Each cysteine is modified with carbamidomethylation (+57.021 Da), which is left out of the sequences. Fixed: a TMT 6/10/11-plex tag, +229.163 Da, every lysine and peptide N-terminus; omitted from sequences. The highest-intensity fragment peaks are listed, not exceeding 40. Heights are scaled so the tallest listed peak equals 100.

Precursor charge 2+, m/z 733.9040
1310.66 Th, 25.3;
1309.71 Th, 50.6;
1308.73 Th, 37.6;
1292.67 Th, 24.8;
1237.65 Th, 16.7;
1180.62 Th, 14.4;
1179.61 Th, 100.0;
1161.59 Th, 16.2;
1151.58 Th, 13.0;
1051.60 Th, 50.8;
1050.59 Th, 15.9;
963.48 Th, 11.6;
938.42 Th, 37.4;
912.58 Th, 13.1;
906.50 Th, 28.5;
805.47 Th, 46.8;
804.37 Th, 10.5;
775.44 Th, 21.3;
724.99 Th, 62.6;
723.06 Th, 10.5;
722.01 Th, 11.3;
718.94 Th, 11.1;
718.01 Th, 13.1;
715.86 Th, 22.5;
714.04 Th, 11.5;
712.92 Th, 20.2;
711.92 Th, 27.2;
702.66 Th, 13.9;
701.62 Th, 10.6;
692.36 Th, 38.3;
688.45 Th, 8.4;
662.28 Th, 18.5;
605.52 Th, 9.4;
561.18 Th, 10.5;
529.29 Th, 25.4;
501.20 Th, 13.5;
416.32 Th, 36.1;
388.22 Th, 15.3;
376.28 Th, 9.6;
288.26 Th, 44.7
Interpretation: GELYLTGSELR
Confidence in the match: high, 99%
Elemental formula: C62[13C]4H108N15[15N]O21
Theoretical neutral mass: 1465.7979 Da
Mass error: -3.1 ppm
From protein: Probable imidazolonepropionase (Amdhd1, D4AAV1)
Position in protein: 107-117
Neutral mass: 1465.793 Da
Labelled peaks:
1310.66 Th, 25.3 [none];
1309.71 Th, 50.6 [none];
1308.73 Th, 37.6 [none];
1292.67 Th, 24.8 [b10];
1237.65 Th, 16.7 [none];
1180.62 Th, 14.4 [y10];
1179.61 Th, 100.0 [b9];
1161.59 Th, 16.2 [b9-H2O];
1151.58 Th, 13.0 [a9];
1051.60 Th, 50.8 [y9];
1050.59 Th, 15.9 [b8];
963.48 Th, 11.6 [b7];
938.42 Th, 37.4 [y8];
912.58 Th, 13.1 [none];
906.50 Th, 28.5 [b6];
805.47 Th, 46.8 [b5];
804.37 Th, 10.5 [none];
775.44 Th, 21.3 [y7];
724.99 Th, 62.6 [prec-H2O^2];
723.06 Th, 10.5 [none];
722.01 Th, 11.3 [none];
718.94 Th, 11.1 [none];
718.01 Th, 13.1 [none];
715.86 Th, 22.5 [none];
714.04 Th, 11.5 [none];
712.92 Th, 20.2 [none];
711.92 Th, 27.2 [none];
702.66 Th, 13.9 [none];
701.62 Th, 10.6 [none];
692.36 Th, 38.3 [b4];
688.45 Th, 8.4 [none];
662.28 Th, 18.5 [y6];
605.52 Th, 9.4 [none];
561.18 Th, 10.5 [y5];
529.29 Th, 25.4 [b3];
501.20 Th, 13.5 [a3];
416.32 Th, 36.1 [b2];
388.22 Th, 15.3 [a2];
376.28 Th, 9.6 [none];
288.26 Th, 44.7 [y2]

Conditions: Source organism: Rattus norvegicus. The proteins were cleaved with trypsin. Spectra were recorded on Orbitrap Fusion Lumos using CID fragmentation. Fragment tolerance: 0.5 m/z.